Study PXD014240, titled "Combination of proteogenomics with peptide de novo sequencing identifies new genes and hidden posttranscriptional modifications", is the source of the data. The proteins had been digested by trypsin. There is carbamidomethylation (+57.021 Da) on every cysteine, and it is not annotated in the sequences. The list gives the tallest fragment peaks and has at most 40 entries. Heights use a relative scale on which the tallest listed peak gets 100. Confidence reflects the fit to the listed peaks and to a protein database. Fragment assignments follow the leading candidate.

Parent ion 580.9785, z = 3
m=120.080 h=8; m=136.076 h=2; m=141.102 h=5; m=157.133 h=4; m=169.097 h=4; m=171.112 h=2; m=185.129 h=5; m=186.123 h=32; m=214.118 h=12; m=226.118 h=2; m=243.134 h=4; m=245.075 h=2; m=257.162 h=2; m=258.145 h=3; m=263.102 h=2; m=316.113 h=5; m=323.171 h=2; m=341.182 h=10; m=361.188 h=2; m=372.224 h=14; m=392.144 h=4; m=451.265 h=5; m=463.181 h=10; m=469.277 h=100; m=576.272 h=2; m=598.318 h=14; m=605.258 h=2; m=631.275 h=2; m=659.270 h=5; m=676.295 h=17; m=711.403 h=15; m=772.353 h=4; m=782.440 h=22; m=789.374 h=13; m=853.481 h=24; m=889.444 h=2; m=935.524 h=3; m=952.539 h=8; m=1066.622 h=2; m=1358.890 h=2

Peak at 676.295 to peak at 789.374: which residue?
Peak-to-peak difference 113.079; matches leucine or isoleucine (L/I), residue mass 113.084.

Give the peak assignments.
y3 (372.224), y4 (469.277), y5 (598.318), y6 (711.403), y7 (782.440), y8 (853.481), y9 (952.539), b2 (214.118), b3 (361.188), b5 (605.258), b6 (676.295), b7 (789.374), y2-H2O (257.162), y2-NH3 (258.145), y4-H2O (451.265), y9-NH3 (935.524), b6-NH3 (659.270), b7-NH3 (772.353), a2 (186.123), int. AI-CO (157.133), int. VA (171.112), int. AI (185.129), int. PQ (226.118), int. LE (243.134), int. DE (245.075), int. FD (263.102), int. DEA (316.113), int. PPQ (323.171), int. FDE (392.144), int. FDEA (463.181), Imm-F (120.080)

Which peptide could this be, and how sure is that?
NVFDEAIVAALEPPQK
Est. probability: 99%

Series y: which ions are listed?
y3, y4, y5, y6, y7, y8 and y9.

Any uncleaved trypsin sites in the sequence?
No missed sites.

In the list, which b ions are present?
b2, b3, b5, b6 and b7.

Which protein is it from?
Cell division control protein 42 homolog (SMACR_02216, A0A8S8ZPY8), residues 169 to 184.